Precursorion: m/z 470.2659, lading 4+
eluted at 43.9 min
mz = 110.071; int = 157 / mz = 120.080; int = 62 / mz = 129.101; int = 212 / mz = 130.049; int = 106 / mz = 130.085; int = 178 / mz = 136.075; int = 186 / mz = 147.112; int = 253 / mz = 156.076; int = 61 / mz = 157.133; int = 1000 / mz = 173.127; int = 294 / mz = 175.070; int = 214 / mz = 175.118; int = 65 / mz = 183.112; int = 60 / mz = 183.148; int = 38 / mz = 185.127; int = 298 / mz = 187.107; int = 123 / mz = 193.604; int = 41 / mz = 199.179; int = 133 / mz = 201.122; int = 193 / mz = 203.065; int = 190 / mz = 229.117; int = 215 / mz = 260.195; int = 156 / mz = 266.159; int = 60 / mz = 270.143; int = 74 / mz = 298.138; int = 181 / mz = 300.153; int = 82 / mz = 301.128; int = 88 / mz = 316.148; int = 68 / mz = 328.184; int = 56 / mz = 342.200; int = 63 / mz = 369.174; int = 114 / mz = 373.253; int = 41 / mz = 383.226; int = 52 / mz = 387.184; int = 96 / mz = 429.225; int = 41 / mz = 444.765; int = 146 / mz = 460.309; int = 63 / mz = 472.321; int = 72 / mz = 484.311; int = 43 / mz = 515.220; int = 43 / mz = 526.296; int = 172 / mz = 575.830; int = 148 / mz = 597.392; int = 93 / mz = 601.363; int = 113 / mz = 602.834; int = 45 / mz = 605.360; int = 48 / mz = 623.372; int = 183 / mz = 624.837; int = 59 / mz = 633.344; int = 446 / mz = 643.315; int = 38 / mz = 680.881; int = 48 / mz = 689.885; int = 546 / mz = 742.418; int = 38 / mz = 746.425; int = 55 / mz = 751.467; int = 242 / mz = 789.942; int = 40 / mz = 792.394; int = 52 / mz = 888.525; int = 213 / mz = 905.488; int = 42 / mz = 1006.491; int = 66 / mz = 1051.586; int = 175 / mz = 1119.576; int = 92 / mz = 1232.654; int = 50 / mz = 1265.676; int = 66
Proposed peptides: {"ALN[+0.9840]SIIDVYHKYSLIK": 0.98}
PTMs: deamidation on N3; Formula: C88H140N20O25; Monoisotopic mass: 1877.0299 Da; Error: +2.5 ppm; Bonds covered: 13 of 15; Source protein: Protein S100-A8 (S100A8, P05109); Protein positions: 8-23; Taxon: Homo sapiens; Observed mass: 1877.034 Da; Order taken from the database: A1-L2, S13-L14
Peak labels: {"imm(H)": 110.071, "y1-H2O": 129.101, "y1-NH3": 130.085, "imm(Y)": 136.075, "y1": 147.112, "a2": 157.133, "int. SI-CO": 173.127, "int. N[+0.9840]S-CO": 175.070, "int. SI-H2O": 183.112, "b2": 185.127, "int. SI": 201.122, "int. N[+0.9840]S": 203.065, "int. LN[+0.9840]": 229.117, "y2": 260.195, "int. HK": 266.159, "int. LN[+0.9840]S-H2O": 298.138, "b3": 300.153, "int. YH": 301.128, "int. LN[+0.9840]S": 316.148, "int. IDV": 328.184, "int. IID": 342.200, "b4-H2O": 369.174, "b4": 387.184, "y7 2+": 444.765, "y4": 460.309, "int. DVYH": 515.220, "y8 2+": 526.296, "y9 2+": 575.830, "y5-H2O": 605.360, "y5": 623.372, "y10-NH3 2+": 624.837, "y10 2+": 633.344, "y11-H2O 2+": 680.881, "y11 2+": 689.885, "y12 2+": 746.425, "y6": 751.467, "y13 2+": 789.942, "y7": 888.525, "y8": 1051.586, "y10": 1265.676}

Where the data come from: The sample derives from Homo sapiens. Recorded for this sample: material: ancient dental calculus. Enzyme: trypsin.